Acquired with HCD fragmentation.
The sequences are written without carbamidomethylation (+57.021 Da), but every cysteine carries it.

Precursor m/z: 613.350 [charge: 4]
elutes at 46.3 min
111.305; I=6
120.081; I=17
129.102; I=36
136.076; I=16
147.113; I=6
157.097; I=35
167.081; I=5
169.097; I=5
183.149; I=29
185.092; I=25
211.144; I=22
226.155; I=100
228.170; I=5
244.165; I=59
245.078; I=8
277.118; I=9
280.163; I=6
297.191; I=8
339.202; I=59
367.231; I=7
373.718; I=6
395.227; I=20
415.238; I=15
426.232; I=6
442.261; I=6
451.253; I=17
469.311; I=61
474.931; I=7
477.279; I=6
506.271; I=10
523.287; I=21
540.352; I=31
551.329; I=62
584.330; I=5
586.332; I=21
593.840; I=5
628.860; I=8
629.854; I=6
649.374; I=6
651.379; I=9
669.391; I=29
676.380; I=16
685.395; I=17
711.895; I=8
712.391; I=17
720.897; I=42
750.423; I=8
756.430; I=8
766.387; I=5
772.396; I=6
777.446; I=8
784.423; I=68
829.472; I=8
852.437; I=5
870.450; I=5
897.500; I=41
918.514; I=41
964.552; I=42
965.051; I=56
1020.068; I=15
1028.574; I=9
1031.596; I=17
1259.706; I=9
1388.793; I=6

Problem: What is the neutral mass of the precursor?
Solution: Result 2449.371 Da; calc: (m/z − 1.00728) × 4.

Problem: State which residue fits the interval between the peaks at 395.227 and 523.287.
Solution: The peaks are 128.060 apart, matching glutamine (Q) with residue mass 128.059.

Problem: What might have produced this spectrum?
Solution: PSPLQPALRPNPTAILDEAPKPK (firm)

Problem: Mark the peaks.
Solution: y1-H2O at 129.102, y1 at 147.113, a2 at 157.097, b2-H2O at 167.081, internal-PA at 169.097, internal-PL-CO at 183.149, b2 at 185.092, internal-PL at 211.144, y2-H2O at 226.155, y2 at 244.165, internal-DE at 245.078, internal-APK at 297.191, internal-PLQ at 339.202, a4 at 367.231, b4 at 395.227, internal-SPLQ at 426.232, y4 at 469.311, b5-NH3 at 506.271, b5 at 523.287, y5 at 540.352, b11 2+ at 586.332, internal-PALRPN at 649.374, y6-H2O at 651.379, y6 at 669.391, b13-H2O 2+ at 676.380, b13 2+ at 685.395, b14-H2O 2+ at 711.895, b14-NH3 2+ at 712.391, b14 2+ at 720.897, b15 2+ at 777.446, y7 at 784.423, y8 at 897.500, y18 2+ at 964.552, y18 2+ M+1 at 965.051, y19-NH3 2+ at 1020.068, y19 2+ at 1028.574

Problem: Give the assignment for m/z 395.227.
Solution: The peak at m/z 395.227 is the ion b4, which here means the first 4 residues (PSPL), charge 1+.